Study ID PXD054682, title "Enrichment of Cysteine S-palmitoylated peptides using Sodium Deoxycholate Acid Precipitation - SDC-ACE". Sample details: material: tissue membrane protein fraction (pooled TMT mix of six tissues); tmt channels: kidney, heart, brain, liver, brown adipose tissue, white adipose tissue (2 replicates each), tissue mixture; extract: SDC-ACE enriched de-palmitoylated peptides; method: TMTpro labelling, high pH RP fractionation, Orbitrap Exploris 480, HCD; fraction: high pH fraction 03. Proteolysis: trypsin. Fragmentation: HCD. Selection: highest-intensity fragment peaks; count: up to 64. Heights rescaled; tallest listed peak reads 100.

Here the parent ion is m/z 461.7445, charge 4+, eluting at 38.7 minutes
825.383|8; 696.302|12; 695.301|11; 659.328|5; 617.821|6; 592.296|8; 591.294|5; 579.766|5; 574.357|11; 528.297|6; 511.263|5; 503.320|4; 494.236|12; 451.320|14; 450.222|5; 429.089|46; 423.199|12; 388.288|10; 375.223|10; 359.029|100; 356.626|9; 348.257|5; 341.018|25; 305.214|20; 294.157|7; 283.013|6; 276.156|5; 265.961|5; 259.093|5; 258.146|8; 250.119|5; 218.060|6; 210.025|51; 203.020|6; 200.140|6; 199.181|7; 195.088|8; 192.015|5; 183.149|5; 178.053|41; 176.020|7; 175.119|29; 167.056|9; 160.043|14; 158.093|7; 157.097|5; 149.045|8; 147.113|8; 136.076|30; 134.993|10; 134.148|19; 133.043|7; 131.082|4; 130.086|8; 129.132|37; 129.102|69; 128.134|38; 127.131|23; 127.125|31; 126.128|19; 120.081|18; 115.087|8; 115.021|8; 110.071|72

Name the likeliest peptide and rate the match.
{"HGVEAKNYEEIAKVEK": "99%"}

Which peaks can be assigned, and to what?
110.071: immonium H; 129.102: y1-H2O; 130.086: y1-NH3; 136.076: immonium Y; 147.113: y1; 195.088: b2; 258.146: y2-H2O; 276.156: y2; 294.157: b3; 375.223: y3; 423.199: b4; 450.222: b8++; 494.236: b5; 503.320: y4; 574.357: y5